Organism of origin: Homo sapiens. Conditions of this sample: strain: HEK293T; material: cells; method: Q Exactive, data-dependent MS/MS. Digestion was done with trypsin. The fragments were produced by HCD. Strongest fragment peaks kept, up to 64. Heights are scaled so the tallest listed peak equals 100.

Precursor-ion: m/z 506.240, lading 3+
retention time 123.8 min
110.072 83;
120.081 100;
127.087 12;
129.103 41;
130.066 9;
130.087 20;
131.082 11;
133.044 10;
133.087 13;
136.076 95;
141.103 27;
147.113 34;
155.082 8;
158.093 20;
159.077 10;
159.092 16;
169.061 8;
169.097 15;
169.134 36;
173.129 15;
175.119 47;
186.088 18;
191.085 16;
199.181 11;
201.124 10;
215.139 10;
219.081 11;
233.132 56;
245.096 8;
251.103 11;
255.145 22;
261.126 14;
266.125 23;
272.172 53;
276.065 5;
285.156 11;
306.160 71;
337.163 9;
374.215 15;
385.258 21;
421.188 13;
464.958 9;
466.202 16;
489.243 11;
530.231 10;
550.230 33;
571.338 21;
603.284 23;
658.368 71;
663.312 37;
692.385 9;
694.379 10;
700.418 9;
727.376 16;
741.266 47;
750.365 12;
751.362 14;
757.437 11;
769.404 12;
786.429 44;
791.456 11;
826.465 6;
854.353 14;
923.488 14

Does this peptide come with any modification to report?
Yes, the following: oxidation on M1.

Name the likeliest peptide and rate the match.
M[Oxidation]IDSMHQSWLPR
Confidence: highly likely

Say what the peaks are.
110.072 is immonium H; 158.093 is y1-NH3+; 159.092 is immonium W; 175.119 is y1+; 233.132 is a2+; 255.145 is y2-NH3+; 261.126 is b2+; 272.172 is y2+; 385.258 is y3+; 530.231 is b5-CH4SO+; 571.338 is y4+; 658.368 is y5+; 769.404 is y6-NH3+; 786.429 is y6+; 923.488 is y7+

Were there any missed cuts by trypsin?
Zero.